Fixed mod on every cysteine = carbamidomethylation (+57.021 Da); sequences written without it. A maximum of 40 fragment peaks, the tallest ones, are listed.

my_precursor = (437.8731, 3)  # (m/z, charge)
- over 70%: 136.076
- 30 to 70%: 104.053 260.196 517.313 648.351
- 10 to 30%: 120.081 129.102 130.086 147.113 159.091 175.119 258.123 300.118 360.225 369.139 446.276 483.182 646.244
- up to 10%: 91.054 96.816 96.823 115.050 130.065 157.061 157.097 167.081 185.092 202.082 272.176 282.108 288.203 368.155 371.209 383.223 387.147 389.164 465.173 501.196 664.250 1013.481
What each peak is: y1 +K at 147.113, y2 +L at 260.196, y3 +W at 446.276, y4 +A at 517.313, y5 +M at 648.351, y8 +SDY at 1013.481, b2 +GG at 115.050, b3 +S at 202.082, b6 +PSD at 501.196, b7 +Y at 664.250, y1-H2O at 129.102, y1-NH3 at 130.086, b5-H2O at 368.155, b6-H2O at 483.182, b7-H2O at 646.244, int SP-CO at 157.097, int SP-H2O at 167.081, int SP at 185.092, int AW at 258.123, int PSD-H2O at 282.108, int PSD at 300.118, int AWL at 371.209, int SPSD at 387.147, int MAW at 389.164, immonium M at 104.053, immonium Y at 136.076, immonium W at 159.091
Proposed peptide: GGSPSDYMAWLK
Probability correct: 0.99
Chemical formula: C59H86N14O18S
Precursor mass error: +0.7 ppm
Intensity explained: 84%
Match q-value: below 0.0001
Order taken from the database: S5-D6

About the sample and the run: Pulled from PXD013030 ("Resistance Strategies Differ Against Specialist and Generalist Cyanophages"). Sample details: organism: Synechococcus; treatment: uninfected. Digestion enzyme: trypsin. The mass spectrometer used was Q Exactive, with HCD as the fragmentation method.